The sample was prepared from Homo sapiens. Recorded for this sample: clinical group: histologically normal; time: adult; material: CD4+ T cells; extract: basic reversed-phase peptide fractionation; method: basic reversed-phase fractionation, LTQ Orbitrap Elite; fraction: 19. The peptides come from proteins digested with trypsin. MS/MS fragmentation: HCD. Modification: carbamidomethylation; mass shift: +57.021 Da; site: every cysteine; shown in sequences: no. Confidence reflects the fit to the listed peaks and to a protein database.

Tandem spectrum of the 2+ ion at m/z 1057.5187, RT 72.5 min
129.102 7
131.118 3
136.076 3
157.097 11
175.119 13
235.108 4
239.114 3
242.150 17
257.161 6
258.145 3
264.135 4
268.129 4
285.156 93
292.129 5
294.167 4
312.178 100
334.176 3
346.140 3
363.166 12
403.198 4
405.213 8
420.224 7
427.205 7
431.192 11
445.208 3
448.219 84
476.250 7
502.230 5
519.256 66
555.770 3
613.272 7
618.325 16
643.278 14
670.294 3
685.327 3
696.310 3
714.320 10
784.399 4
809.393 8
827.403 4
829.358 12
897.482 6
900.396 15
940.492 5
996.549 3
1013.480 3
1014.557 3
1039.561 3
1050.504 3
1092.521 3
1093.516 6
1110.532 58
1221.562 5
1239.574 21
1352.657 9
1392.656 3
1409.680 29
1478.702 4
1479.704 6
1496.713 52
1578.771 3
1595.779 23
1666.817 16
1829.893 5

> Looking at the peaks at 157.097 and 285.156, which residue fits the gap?
Spacing 128.059 -> glutamine (Q), residue mass 128.059.

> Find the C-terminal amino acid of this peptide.
Residue: arginine (R).

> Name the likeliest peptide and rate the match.
  (+43.01)-LQYAVSGLEPLAWSEDHR - secure

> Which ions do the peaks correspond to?
a1 at 129.10; immonium Y at 136.08; b1 at 157.10; y1 at 175.12; internal-YA at 235.11; a2 at 257.16; internal-AVS at 258.15; internal-QY-CO at 264.14; b2-NH3 at 268.13; b2 at 285.16; internal-QY at 292.13; y2-H2O at 294.17; y2 at 312.18; internal-YAV at 334.18; internal-QYA at 363.17; a3 at 420.22; y3 at 427.21; b3-NH3 at 431.19; b3 at 448.22; b4-NH3 at 502.23; b4 at 519.26; y9^2 at 555.77; b5 at 618.33; y5 at 643.28; y6 at 829.36; y7 at 900.40; y8 at 1013.48; y9-H2O at 1092.52; y9-NH3 at 1093.52; y9 at 1110.53; y10-H2O at 1221.56; y10 at 1239.57; y11 at 1352.66; y12-NH3 at 1392.66; y12 at 1409.68; y13-H2O at 1478.70; y13-H2O M+1 at 1479.70; y13 at 1496.71; y14 at 1595.78; y15 at 1666.82; y16 at 1829.89

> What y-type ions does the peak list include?
y1, y2, y3, y5, y6, y7, y8, y9, y10, y11, y12, y13, y14, y15 and y16.